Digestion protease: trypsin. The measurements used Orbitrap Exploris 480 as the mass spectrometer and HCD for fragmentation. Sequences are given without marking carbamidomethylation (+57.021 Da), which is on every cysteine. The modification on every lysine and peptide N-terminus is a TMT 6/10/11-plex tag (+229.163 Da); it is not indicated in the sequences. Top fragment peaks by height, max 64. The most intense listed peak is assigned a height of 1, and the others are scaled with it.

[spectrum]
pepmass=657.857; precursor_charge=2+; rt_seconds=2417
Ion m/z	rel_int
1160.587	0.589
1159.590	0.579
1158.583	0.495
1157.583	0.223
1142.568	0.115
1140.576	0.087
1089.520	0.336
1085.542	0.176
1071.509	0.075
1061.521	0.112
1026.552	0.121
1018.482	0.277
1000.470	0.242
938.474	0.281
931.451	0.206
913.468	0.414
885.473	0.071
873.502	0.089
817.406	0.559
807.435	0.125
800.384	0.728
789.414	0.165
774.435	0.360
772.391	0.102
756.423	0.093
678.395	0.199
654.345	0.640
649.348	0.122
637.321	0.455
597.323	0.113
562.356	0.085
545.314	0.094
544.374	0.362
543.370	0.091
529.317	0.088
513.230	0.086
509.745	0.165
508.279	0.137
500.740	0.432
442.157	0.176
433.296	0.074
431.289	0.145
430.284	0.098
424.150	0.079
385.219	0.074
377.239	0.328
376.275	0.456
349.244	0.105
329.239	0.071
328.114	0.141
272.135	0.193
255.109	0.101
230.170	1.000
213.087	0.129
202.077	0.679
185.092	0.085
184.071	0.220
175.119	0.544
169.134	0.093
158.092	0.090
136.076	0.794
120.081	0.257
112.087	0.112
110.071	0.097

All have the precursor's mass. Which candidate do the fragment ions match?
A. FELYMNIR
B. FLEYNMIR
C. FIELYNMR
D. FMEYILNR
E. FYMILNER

D = FMEYILNR. Count of matched b and y ions: 5 for A, 4 for B, 4 for C, 10 for D and 4 for E.

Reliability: confident, 99%
Peak identities: y1 = 175.12; y5 = 678.40; y6 = 807.44; y7 = 938.47; b1 = 377.24; b2 = 508.28; b3 = 637.32; b4 = 800.38; b5 = 913.47; b6 = 1026.55; y1-NH3 = 158.09; y2-NH3 = 272.14; y3-NH3 = 385.22; a1 = 349.24; a4 = 772.39; a5 = 885.47; precursor-NH3^2 = 649.35; int. MEY = 424.15; R-NH3 immonium = 112.09; F immonium = 120.08; Y immonium = 136.08; intact tag = 230.17